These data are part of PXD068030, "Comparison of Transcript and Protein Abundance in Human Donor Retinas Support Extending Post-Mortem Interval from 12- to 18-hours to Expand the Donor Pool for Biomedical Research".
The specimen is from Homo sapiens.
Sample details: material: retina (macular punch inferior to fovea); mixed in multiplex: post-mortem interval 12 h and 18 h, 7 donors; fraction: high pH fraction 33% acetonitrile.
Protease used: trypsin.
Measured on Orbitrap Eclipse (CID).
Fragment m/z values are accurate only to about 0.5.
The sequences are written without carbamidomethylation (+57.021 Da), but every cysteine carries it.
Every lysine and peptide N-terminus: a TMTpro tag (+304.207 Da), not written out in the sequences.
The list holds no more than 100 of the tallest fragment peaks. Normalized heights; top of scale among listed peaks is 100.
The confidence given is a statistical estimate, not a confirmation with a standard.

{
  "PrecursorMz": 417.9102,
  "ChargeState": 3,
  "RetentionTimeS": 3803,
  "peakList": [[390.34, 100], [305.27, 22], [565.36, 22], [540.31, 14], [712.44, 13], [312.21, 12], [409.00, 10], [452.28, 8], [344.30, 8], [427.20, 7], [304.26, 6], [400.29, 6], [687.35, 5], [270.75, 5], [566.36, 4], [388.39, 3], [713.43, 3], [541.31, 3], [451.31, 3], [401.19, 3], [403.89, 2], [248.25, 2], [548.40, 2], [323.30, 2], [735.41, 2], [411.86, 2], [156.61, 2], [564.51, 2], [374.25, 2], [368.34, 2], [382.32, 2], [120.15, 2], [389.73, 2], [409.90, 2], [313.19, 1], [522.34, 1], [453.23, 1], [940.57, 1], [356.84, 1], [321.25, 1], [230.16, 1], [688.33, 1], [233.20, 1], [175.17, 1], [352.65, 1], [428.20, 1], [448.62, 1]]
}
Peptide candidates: {"FLFLDHR": "99%"}
Formula: C54[13C]7H91N13[15N]2O13
Mass error: -0.7 ppm
Matched intensity: 37%
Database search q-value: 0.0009
Neutral mass: 1250.709 Da
Peaks accounted for: 312.21 y2; 427.20 y3; 540.31 y4; 270.75 y4++; 687.35 y5; 344.30 y5++; 452.28 b1; 565.36 b2; 712.44 b3; 940.57 b5; 428.20 y3 M+1; 453.23 b1 M+1; 541.31 y4 M+1; 566.36 b2 M+1; 688.33 y5 M+1; 713.43 b3 M+1